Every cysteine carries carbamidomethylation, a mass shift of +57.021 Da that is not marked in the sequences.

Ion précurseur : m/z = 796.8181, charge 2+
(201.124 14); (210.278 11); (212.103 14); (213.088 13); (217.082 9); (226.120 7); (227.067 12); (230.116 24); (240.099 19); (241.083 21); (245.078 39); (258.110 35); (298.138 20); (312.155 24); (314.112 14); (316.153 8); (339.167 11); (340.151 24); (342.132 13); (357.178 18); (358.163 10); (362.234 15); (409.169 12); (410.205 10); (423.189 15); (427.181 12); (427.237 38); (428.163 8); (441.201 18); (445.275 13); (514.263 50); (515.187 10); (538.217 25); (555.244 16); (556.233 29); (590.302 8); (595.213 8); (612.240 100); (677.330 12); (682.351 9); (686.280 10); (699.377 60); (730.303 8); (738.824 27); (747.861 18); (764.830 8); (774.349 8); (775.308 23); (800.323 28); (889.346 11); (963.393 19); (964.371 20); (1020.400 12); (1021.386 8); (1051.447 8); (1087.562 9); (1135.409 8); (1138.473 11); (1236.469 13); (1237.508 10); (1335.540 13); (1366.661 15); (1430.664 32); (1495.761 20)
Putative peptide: QEVTDMNYPSNKS[Phospho]
Certainty: 75%
Other possibilities: QEVTDMNYPS[Phospho]NKS [25%]
Source protein: NAD-dependent protein deacetylase sirtuin-1 (SIRT1, Q96EB6)
Location: 735-747
Species: Homo sapiens
Neutral mass: 1591.622 Da
Labelled peaks for the leading candidate: 201.124 [int. VT] | 217.082 [int. TD] | 230.116 [a2] | 240.099 [b2-H2O] | 241.083 [b2-NH3] | 258.110 [b2] | 314.112 [y2] | 316.153 [int. VTD] | 339.167 [b3-H2O] | 340.151 [b3-NH3] | 357.178 [b3] | 428.163 [y3] | 441.201 [b4-NH3] | 514.263 [y5-H3PO4] | 515.187 [y4] | 555.244 [b5-H2O] | 556.233 [b5-NH3] | 595.213 [y5-NH3] | 612.240 [y5] | 677.330 [y6-H3PO4] | 686.280 [b6-H2O] | 775.308 [y6] | 800.323 [b7-H2O] | 889.346 [y7] | 963.393 [b8-H2O] | 964.371 [b8-NH3] | 1020.400 [y8] | 1135.409 [y9] | 1138.473 [y10-H3PO4] | 1236.469 [y10] | 1335.540 [y11]

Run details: Derived from Homo sapiens. Digested with trypsin. Source instrument: Q Exactive HF-X. These are deconvoluted peaks, so an ion of higher charge, the precursor included, can appear at its 1+ m/z.